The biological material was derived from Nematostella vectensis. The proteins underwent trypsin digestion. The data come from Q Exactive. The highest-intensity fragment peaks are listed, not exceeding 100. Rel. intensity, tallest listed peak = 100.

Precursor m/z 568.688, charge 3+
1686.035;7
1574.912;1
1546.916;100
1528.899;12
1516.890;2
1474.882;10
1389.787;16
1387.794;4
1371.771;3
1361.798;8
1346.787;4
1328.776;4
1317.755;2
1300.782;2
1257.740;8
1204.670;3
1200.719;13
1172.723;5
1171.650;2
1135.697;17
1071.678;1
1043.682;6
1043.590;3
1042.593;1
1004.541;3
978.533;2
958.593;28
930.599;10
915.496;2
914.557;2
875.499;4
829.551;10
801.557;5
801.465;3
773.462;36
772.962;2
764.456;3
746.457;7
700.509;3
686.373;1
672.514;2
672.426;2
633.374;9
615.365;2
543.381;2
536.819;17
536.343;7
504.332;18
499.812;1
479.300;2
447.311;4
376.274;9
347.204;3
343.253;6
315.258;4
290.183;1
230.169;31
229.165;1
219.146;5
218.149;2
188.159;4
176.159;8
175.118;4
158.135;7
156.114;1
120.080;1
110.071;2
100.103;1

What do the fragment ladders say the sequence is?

For precursor m/z 568.688 and charge 3+: neutral mass 1703.042 Da.

y-ion ladder, read starting at the C-terminus, from H2O plus a proton (19.018):
y1 376.274: +357.256 = K(+229.16)
y2 447.311: +71.037 = A
y3 504.332: +57.021 = G
y4 633.374: +129.042 = E
y5 746.457: +113.083 = L/I
y6 875.499: +129.042 = E
y7 1004.541: +129.042 = E
y8 1361.798: +357.257 = K(+229.16)
Last y -> MH+ (whole peptide): 342.25 = L/I with the terminal +229.16

b ladder from the N-terminus, baseline proton = 1.007:
b1 343.253: +342.246 = L/I with the terminal +229.16
b2 700.509: +357.256 = K(+229.16)
b3 829.551: +129.042 = E
b4 958.593: +129.042 = E
b5 1071.678: +113.085 = L/I
b6 1200.719: +129.041 = E
b7 1257.740: +57.021 = G
b8 1328.776: +71.036 = A
From the last b ion up to MH+ less water: 357.26 = K(+229.16)

For the matched peptide, (tmt)-LK(tmt)EELEGAK(tmt), the calculated mass is 1703.044 Da. The masses do not tell L from I, so that choice is not read from the ladders.

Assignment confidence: 0.99
Fragment ions: 230.169 -> intact tag, 315.258 -> a1, 343.253 -> b1, 376.274 -> y1, 447.311 -> y2, 504.332 -> y3, 536.343 -> b5(2+), 615.365 -> y4-H2O, 633.374 -> y4, 672.514 -> a2, 700.509 -> b2, 746.457 -> y5, 801.557 -> a3, 829.551 -> b3, 875.499 -> y6, 930.599 -> a4, 958.593 -> b4, 1004.541 -> y7, 1043.682 -> a5, 1071.678 -> b5, 1172.723 -> a6, 1200.719 -> b6, 1257.740 -> b7, 1300.782 -> a8, 1328.776 -> b8, 1361.798 -> y8